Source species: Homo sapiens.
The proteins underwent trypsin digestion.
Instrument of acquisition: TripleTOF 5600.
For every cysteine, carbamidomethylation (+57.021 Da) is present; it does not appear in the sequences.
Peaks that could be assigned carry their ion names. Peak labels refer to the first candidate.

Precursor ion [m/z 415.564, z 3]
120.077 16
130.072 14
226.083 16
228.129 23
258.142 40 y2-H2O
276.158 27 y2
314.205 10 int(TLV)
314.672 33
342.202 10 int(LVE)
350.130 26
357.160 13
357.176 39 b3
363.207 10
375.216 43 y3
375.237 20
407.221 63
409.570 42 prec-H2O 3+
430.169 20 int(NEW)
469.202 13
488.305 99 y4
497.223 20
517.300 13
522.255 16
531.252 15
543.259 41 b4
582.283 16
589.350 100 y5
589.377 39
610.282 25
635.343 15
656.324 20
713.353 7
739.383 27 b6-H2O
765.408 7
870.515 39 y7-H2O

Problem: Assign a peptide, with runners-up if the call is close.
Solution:
#1 INEWLTLVEK (0.99)